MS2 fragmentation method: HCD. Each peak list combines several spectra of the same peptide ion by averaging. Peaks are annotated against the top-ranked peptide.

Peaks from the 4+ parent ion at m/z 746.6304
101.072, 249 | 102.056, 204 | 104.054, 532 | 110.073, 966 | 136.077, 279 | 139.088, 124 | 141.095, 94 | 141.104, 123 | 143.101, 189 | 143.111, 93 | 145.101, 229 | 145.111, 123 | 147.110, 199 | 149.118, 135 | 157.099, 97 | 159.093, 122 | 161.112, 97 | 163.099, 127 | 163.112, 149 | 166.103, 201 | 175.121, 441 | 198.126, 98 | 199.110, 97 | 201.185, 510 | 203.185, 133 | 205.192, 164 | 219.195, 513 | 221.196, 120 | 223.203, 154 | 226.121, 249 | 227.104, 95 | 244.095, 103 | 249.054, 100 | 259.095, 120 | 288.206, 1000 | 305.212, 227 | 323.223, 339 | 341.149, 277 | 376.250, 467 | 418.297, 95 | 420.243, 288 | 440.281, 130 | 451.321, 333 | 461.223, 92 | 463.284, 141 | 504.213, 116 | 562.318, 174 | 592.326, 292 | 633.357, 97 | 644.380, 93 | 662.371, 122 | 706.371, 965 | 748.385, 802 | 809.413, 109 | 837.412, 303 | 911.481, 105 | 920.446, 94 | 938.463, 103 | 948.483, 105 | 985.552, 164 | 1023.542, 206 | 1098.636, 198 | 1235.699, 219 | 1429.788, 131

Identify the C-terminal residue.
R (arginine).

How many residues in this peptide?
The peptide is 23 residues long.

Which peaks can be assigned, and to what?
y1 +R = 175.121; y2 +L = 288.206; y5 +QLD = 644.380; y8 +NNL = 985.552; y9 +L = 1098.636; y10 +H = 1235.699; y12 +GH = 1429.788; y17++ = 1023.542; b1 +[iTRAQ8plex]-A = 376.250; b2 +S = 463.284; b3 +E = 592.326; b4 +N = 706.371; b5 +M = 837.412; b6 +T = 938.463; b6-H2O = 920.446; a5 = 809.413; int PQ-CO = 198.126; int TP = 199.110; int PQ = 226.121; int EN = 244.095; int PQD = 341.149; int PQDY = 504.213; Q immonium = 101.072; E immonium = 102.056; M immonium = 104.054; H immonium = 110.073; Y immonium = 136.077; intact tag = 305.212

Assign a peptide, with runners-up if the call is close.
[iTRAQ8plex]-ASENMTPQDYIGHHLNNLQLDLR - 99%

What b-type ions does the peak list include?
b1, b2, b3, b4, b5 and b6.

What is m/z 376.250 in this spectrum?
mz=376.250; ion=b1; description=the first residue (A), charge 1+